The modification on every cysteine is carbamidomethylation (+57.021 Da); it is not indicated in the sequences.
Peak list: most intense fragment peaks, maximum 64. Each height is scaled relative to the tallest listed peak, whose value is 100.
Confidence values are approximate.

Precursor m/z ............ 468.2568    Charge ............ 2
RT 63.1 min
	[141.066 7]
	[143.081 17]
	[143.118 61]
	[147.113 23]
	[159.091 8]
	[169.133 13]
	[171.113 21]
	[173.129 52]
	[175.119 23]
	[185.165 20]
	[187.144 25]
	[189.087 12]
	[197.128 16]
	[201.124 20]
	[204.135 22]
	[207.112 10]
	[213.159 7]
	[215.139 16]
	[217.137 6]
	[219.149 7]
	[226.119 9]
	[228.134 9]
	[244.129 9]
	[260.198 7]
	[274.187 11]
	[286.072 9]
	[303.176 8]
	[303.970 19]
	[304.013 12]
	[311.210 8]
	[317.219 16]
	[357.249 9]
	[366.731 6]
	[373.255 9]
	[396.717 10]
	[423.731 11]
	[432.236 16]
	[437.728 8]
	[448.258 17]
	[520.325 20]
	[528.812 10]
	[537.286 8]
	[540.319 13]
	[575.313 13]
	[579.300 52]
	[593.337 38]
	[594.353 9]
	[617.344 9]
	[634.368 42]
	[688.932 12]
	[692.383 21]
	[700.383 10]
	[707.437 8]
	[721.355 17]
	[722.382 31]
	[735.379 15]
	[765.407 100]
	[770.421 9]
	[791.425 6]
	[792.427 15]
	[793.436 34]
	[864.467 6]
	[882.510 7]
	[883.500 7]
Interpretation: AATLMMLGK
Estimated confidence: 99%
Competing matches: none
PTMs: none | Matched intensity: 22% | Cleavages seen: 8 of 8 | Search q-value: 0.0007 | Organism: Bos taurus | Measured neutral mass: 934.499 Da
Annotation: 579.30 = y5, 793.44 = y7, 147.11 = y1, 204.14 = y2, 692.38 = y6, 448.26 = y4, 143.08 = b2, 317.22 = y3, 423.73 = y8-H2O^2, 226.12 = b3-H2O, 244.13 = b3, 864.47 = y8

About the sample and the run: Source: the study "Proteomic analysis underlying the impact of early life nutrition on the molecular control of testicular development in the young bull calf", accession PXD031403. Organism: Bos taurus. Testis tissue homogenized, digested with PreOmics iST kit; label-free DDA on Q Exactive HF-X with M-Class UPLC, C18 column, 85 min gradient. Experimental condition: material: testes parenchyma. Proteins were subjected to digestion with trypsin. Fragmentation mode: HCD.